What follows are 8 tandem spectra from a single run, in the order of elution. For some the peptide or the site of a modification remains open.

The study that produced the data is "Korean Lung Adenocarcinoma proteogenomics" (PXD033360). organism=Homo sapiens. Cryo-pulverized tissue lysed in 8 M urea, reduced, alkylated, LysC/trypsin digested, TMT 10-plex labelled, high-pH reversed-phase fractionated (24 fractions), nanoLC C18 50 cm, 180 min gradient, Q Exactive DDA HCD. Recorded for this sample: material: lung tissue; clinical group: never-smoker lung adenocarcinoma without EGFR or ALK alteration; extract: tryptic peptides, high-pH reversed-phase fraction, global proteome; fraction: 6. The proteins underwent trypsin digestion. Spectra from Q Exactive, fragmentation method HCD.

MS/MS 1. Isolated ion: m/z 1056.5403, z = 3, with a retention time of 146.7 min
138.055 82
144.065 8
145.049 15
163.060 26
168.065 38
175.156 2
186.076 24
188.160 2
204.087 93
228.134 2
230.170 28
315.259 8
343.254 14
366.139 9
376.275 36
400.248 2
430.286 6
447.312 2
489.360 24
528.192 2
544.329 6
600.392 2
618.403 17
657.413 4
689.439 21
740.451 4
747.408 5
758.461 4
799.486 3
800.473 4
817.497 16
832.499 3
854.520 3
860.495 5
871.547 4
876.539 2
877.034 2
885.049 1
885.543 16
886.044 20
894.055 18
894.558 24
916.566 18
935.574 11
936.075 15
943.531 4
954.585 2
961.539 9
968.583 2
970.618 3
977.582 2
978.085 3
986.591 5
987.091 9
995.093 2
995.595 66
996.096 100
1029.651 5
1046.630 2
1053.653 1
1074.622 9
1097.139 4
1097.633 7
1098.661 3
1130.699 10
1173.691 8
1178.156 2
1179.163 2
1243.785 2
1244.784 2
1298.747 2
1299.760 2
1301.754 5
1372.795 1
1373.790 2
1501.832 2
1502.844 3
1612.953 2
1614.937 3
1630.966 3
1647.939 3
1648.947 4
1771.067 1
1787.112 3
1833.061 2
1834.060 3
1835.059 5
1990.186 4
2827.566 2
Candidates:
- (+229.16)-ISN(+1378.48)LTIVQAEIK(+229.16) as its M+2 isotope (probable, 90%)
Labelled peaks: 996.096 -> Y1++ iso1, 204.087 -> oxonium HexNAc, 138.055 -> oxonium HexNAc fragment, 995.595 -> Y1++, 168.065 -> oxonium HexNAc-2H2O, 376.275 -> y1, 230.170 -> intact tag, 186.076 -> oxonium HexNAc-H2O, 894.558 -> Y0++ iso1, 489.360 -> y2, 689.439 -> y4, 894.055 -> Y0++, 916.566 -> y6, 618.403 -> y3, 817.497 -> y5, 343.254 -> b1, 1130.699 -> y8, 366.139 -> oxonium HexHexNAc, 315.259 -> a1, 144.065 -> oxonium HexNAc fragment, 1097.633 -> Y2++ iso1, 430.286 -> b2, 544.329 -> b3, 1029.651 -> y7, 657.413 -> b4, 800.473 -> y5-NH3, 871.547 -> b6, 1097.139 -> Y2++, 758.461 -> b5, 1990.186 -> Y1, 740.451 -> b5-H2O, 799.486 -> y5-H2O, 1787.112 -> Y0, 970.618 -> b7, 854.520 -> b6-NH3, 228.134 -> int NL, 1244.784 -> y9 iso1, 600.392 -> y3-H2O, 400.248 -> y5-H2O++, 1243.785 -> y9, 528.192 -> oxonium Hex2HexNAc, 1178.156 -> Y3++, 1299.760 -> b10 iso1, 1298.747 -> b10

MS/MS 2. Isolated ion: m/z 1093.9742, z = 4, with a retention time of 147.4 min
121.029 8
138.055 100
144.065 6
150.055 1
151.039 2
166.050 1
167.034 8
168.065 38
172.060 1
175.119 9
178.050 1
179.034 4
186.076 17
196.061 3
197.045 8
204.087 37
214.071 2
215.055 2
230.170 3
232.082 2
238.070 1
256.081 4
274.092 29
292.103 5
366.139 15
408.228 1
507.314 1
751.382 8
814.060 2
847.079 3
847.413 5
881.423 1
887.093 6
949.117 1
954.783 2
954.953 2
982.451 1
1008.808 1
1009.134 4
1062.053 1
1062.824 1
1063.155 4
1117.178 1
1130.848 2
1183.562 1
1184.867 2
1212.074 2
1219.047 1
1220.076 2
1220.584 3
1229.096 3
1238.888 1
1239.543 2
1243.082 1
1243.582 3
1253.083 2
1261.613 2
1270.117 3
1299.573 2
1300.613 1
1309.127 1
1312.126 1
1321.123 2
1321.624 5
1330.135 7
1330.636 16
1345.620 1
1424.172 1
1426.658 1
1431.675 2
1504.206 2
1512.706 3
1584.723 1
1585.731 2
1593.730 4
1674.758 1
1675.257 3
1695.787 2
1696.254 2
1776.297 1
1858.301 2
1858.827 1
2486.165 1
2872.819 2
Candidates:
- (+229.16)-GTFTDC(+57.02)ALANMTEQIRQDR with an N-glycan of about 1915 Da, composition not settled, taking the precursor as the M+2 isotope peak (probable, 90%)
Labelled peaks: 138.055 -> oxonium HexNAc fragment, 168.065 -> oxonium HexNAc-2H2O, 204.087 -> oxonium HexNAc, 186.076 -> oxonium HexNAc-H2O, 1330.636 -> Y1++ iso1, 366.139 -> oxonium HexHexNAc, 175.119 -> y1, 751.382 -> b5, 1330.135 -> Y1++, 887.093 -> Y1+++, 144.065 -> oxonium HexNAc fragment, 1063.155 -> Y4+++ iso1, 1593.730 -> Y4++, 1009.134 -> Y3+++ iso1, 1675.257 -> Y5++ iso1, 1512.706 -> b12, 230.170 -> intact tag, 1431.675 -> Y2++, 954.783 -> Y2+++, 408.228 -> y6++, 1008.808 -> Y3+++, 982.451 -> b7, 1062.824 -> Y4+++, 1674.758 -> Y5++, 507.314 -> a3

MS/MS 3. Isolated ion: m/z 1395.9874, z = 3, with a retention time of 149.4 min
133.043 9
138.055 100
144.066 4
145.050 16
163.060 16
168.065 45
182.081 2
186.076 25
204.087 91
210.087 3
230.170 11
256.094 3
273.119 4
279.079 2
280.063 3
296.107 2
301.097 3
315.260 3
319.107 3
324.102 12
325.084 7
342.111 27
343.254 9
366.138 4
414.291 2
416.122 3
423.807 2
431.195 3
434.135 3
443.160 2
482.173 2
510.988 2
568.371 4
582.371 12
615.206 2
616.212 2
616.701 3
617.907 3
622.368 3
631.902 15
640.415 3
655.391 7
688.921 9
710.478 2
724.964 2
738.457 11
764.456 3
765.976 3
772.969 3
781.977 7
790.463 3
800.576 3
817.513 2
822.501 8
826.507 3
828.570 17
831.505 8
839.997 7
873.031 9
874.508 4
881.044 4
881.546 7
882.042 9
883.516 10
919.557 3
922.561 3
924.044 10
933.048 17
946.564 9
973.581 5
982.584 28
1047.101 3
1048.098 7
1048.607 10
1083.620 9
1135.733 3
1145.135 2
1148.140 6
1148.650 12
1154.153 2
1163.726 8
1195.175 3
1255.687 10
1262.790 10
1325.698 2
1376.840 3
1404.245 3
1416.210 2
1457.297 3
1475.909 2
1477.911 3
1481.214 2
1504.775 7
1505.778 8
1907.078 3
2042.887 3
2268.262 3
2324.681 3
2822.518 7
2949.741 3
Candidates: not identified

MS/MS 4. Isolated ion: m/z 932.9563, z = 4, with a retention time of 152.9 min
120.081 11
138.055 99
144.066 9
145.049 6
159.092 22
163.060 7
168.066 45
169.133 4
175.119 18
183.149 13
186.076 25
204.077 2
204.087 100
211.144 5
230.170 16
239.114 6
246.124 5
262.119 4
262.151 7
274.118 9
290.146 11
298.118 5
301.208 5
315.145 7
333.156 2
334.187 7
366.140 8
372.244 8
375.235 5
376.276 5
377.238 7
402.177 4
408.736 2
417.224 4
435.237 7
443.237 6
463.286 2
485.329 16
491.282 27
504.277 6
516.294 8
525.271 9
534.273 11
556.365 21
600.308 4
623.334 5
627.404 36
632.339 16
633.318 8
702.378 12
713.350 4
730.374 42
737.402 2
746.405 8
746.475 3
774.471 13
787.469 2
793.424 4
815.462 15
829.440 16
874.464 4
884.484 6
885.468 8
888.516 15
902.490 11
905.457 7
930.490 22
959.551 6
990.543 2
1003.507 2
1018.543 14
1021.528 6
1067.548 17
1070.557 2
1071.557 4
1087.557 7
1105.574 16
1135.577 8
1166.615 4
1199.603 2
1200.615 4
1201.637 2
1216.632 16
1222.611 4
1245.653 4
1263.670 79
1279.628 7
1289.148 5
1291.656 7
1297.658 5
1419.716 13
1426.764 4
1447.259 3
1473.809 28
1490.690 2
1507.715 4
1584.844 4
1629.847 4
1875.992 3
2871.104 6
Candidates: unknown

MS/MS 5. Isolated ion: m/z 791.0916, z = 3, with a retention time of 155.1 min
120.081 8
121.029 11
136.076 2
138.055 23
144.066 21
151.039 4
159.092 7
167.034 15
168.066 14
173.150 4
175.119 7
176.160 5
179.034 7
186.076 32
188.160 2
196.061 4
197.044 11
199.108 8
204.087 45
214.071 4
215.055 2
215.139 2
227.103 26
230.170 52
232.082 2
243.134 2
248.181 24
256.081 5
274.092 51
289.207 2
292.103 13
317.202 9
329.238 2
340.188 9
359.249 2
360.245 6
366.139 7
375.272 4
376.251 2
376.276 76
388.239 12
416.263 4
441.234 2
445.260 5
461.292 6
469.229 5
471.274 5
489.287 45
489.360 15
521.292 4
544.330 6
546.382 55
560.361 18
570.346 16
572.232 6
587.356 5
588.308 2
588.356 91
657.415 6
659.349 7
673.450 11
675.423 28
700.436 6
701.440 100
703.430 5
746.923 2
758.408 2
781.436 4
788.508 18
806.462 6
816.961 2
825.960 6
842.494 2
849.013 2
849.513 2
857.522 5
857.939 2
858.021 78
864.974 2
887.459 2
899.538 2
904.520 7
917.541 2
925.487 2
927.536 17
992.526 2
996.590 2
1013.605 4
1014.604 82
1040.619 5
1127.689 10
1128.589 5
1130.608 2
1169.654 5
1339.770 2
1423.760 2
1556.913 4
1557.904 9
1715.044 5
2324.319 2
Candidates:
- (+229.16)-SATVIPEIEGIK(+229.16) plus O-linked sugar of composition HexNAc1Hex1NeuAc1 (+656.228 Da), site not determined (probable, 90%)
Labelled peaks: 701.440 -> b5, 588.356 -> b4, 1014.604 -> y7, 858.021 -> Y0++, 376.276 -> y1, 546.382 -> y3, 230.170 -> intact tag, 274.092 -> oxonium NeuAc-H2O, 489.287 -> b3, 204.087 -> oxonium HexNAc, 186.076 -> oxonium HexNAc-H2O, 675.423 -> y4, 227.103 -> int PE, 138.055 -> oxonium HexNAc fragment, 144.066 -> oxonium HexNAc fragment, 788.508 -> y5, 560.361 -> a4, 927.536 -> b7, 570.346 -> b4-H2O, 489.360 -> y2, 168.066 -> oxonium HexNAc-2H2O, 292.103 -> oxonium NeuAc, 388.239 -> b2, 1127.689 -> y8, 317.202 -> b1, 340.188 -> int IPE, 199.108 -> int PE-CO, 366.139 -> oxonium HexHexNAc, 657.415 -> y4-H2O, 461.292 -> a3, 360.245 -> a2, 469.229 -> int PEIE, 471.274 -> b3-H2O, 1040.619 -> b8, 1169.654 -> b9, 1715.044 -> Y0, 243.134 -> int EI, 359.249 -> y1-NH3, 289.207 -> a1, 996.590 -> y7-H2O, 899.538 -> y6-H2O, 215.139 -> int EI-CO, 1339.770 -> b11

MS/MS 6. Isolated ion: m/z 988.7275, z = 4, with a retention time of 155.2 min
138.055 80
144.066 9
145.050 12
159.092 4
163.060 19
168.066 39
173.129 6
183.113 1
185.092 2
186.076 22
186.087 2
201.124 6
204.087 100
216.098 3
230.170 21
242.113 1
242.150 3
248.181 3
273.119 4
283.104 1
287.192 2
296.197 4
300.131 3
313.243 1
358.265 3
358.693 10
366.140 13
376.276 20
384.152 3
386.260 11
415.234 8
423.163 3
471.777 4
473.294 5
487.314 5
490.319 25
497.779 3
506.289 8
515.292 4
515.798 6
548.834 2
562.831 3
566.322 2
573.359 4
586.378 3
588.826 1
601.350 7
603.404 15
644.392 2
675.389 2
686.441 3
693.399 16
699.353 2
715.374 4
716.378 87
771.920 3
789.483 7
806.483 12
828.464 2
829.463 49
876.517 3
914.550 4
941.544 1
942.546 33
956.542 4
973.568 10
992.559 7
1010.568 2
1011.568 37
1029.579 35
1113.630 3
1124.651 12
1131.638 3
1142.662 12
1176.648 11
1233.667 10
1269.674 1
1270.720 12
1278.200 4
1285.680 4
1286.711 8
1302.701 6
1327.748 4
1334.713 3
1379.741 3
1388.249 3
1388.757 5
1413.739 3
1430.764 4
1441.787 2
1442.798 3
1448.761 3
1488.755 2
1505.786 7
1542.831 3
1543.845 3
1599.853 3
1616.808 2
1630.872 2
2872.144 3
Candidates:
- (+229.16)-GVTNDLLSIQGNTGPSWIN(+1378.48)K(+229.16) as its M+1 isotope (probable, 90%)
Labelled peaks: 204.087 -> oxonium HexNAc, 716.378 -> b5, 138.055 -> oxonium HexNAc fragment, 829.463 -> b6, 168.066 -> oxonium HexNAc-2H2O, 1011.568 -> b8-H2O, 1029.579 -> b8, 942.546 -> b7, 490.319 -> y2, 186.076 -> oxonium HexNAc-H2O, 230.170 -> intact tag, 376.276 -> y1, 603.404 -> y3, 366.140 -> oxonium HexHexNAc, 1270.720 -> b10, 1124.651 -> b9-H2O, 1142.662 -> b9, 386.260 -> b2, 973.568 -> y6, 144.066 -> oxonium HexNAc fragment, 1286.711 -> Y0++, 601.350 -> b4, 789.483 -> y4, 1302.701 -> y10, 515.798 -> y7++, 173.129 -> int VT-CO, 201.124 -> int VT, 473.294 -> y2-NH3, 1388.757 -> Y1++ iso1, 273.119 -> int GNT, 573.359 -> a4, 1285.680 -> y10-NH3, 1430.764 -> y11, 914.550 -> a7, 159.092 -> immonium W, 956.542 -> y6-NH3, 1327.748 -> b11, 1413.739 -> y11-NH3, 242.150 -> int IQ, 1131.638 -> y8, 1442.798 -> b12 iso1, 1543.845 -> y12, 358.265 -> a2, 1542.831 -> b13, 216.098 -> int TN, 1388.249 -> Y1++, 876.517 -> y5, 300.131 -> int QGN, 586.378 -> y3-NH3, 1113.630 -> y8-H2O, 1599.853 -> b14, 287.192 -> b1, 699.353 -> b5-NH3, 566.322 -> y8++, 1441.787 -> b12, 185.092 -> int PS, 186.087 -> int QG, 1630.872 -> y13, 183.113 -> int VT-H2O, 242.113 -> int GPS

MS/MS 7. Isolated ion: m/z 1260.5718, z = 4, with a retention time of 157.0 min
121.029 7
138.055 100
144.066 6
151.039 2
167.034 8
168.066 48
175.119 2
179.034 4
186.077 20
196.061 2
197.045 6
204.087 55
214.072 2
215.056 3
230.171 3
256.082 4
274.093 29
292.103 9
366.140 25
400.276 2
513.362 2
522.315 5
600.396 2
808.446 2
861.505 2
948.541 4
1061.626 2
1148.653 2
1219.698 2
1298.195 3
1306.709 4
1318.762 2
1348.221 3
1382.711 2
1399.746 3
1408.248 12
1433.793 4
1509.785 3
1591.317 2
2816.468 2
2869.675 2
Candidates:
- (+229.16)-LGLSFNSISAVDNGSLANTPHLR carrying about 2426 Da of N-glycan of unsettled composition, taking the precursor as the M+1 isotope peak (probable, 90%)
Labelled peaks: 138.055 -> oxonium HexNAc fragment, 204.087 -> oxonium HexNAc, 168.066 -> oxonium HexNAc-2H2O, 366.140 -> oxonium HexHexNAc, 186.077 -> oxonium HexNAc-H2O, 1408.248 -> Y1++, 144.066 -> oxonium HexNAc fragment, 522.315 -> y4, 1306.709 -> Y0++, 1433.793 -> b12, 948.541 -> b7, 1509.785 -> Y2++, 230.171 -> intact tag, 513.362 -> b3, 808.446 -> y7, 400.276 -> b2, 1061.626 -> b8, 861.505 -> b6, 600.396 -> b4, 1219.698 -> b10, 1318.762 -> b11, 1148.653 -> b9, 175.119 -> y1

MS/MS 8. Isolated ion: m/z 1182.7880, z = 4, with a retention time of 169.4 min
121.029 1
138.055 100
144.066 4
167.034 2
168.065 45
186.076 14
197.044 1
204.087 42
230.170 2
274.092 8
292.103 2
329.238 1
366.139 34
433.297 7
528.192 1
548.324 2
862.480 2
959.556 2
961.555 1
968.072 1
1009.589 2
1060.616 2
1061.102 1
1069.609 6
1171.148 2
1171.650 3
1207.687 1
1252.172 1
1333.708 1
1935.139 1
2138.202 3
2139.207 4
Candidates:
- (+229.16)-VANLTFVVNSLDGK(+229.16) plus an N-glycan near 2791 Da; its composition is open, taking the precursor as the M+2 isotope peak (probable, 90%)
Labelled peaks: 138.055 -> oxonium HexNAc fragment, 168.065 -> oxonium HexNAc-2H2O, 204.087 -> oxonium HexNAc, 366.139 -> oxonium HexHexNAc, 186.076 -> oxonium HexNAc-H2O, 433.297 -> y2, 1069.609 -> Y1++, 2139.207 -> Y1 iso1, 144.066 -> oxonium HexNAc fragment, 1171.650 -> Y2++ iso1, 2138.202 -> Y1, 230.170 -> intact tag, 548.324 -> y3, 1171.148 -> Y2++, 862.480 -> y6, 1060.616 -> y8, 1252.172 -> Y3++, 961.555 -> y7, 1935.139 -> Y0, 329.238 -> b1, 1207.687 -> y9, 968.072 -> Y0++, 528.192 -> oxonium Hex2HexNAc